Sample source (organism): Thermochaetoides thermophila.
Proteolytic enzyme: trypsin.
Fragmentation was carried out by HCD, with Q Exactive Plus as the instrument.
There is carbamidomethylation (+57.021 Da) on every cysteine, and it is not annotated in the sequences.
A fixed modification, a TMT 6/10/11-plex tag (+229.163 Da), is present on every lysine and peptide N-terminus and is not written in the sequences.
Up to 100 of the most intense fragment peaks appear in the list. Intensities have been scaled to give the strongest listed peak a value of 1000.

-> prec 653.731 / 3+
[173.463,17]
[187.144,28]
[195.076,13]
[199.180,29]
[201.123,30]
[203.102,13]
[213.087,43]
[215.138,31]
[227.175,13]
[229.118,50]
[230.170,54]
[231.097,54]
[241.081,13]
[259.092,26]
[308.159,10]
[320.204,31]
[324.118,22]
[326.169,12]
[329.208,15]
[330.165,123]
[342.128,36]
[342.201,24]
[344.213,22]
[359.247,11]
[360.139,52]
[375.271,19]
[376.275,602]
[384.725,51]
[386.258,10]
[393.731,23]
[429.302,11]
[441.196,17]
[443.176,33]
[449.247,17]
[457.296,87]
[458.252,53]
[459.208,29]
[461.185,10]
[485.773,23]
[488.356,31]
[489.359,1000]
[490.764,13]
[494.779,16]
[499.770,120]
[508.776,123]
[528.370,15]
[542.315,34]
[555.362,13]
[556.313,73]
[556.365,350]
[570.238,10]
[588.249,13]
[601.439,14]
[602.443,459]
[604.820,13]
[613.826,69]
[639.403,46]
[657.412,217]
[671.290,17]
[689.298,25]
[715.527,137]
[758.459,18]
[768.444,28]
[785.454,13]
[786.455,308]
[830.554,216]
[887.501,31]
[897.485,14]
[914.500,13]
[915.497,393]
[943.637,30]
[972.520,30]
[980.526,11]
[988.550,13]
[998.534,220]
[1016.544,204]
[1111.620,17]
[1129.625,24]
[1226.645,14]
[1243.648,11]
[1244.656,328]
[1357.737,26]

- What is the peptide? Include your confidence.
  NLVTEETLDLLIK, probability 99%

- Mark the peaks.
  y2 = 489.36 | y1 = 376.28 | y3 = 602.44 | b6 = 915.50 | b3 = 556.37 | b9 = 1244.66 | b5 = 786.46 | b7-18 = 998.53 | b4 = 657.41 | y5 = 830.55 | b7 = 1016.54 | y4 = 715.53 | internal-VTE = 330.17 | b2 = 457.30 | whole tag = 230.17 | internal-TE = 231.10 | internal-TEE = 360.14 | internal-LD = 229.12 | b4-18 = 639.40 | internal-TE-18 = 213.09 | internal-TEE-18 = 342.13 | a6 = 887.50 | internal-TL = 215.14 | internal-VT = 201.12 | y6 = 943.64 | internal-LL-28 = 199.18 | internal-VTEE = 459.21 | b5-18 = 768.44 | internal-TL-28 = 187.14 | b10 = 1357.74 | internal-EE = 259.09 | internal-LDL = 342.20 | b8 = 1129.63 | b1 = 344.21 | a5 = 758.46 | b8-18 = 1111.62 | a3 = 528.37 | b9-18 = 1226.65 | b6-18 = 897.49 | a7 = 988.55 | internal-LL = 227.18 | internal-EE-18 = 241.08 | internal-TE-28 = 203.10 | a2 = 429.30 | y1-17 = 359.25 | internal-TEET = 461.19